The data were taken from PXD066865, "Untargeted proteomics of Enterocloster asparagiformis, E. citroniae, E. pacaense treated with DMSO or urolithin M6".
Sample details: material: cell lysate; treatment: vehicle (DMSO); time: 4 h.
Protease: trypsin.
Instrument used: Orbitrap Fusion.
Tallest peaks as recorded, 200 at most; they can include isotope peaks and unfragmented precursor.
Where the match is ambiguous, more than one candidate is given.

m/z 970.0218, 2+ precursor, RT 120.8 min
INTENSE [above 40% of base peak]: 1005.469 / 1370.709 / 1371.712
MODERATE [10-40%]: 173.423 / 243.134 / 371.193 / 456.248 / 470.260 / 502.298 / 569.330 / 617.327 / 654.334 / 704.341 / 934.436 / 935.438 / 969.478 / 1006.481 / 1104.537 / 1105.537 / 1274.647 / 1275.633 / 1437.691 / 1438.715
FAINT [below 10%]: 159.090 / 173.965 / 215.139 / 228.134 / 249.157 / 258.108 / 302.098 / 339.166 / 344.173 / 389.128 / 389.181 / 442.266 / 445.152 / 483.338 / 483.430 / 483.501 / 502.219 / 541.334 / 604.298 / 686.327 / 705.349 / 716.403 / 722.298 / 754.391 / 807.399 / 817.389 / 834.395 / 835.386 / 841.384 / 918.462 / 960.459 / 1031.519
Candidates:
1. IEQVVPEIIDSVDGLNAK - very high
Modified residues: none; Formula: C85H143N21O30; Matched intensity: 38%; Bond coverage: 8 of 17; Residues the ladder does not order: I1-E2, P6-I9, D10-S11, G14-K18
Peak assignments: a2 215.139, b2 243.134, b3 371.193, a4 442.266, int(EQVV) 456.248, b4 470.260, y5 502.298, a5 541.334, b5 569.330, y6 617.327, y7 716.403, y9 918.462, y13 1370.709, y13 iso1 1371.712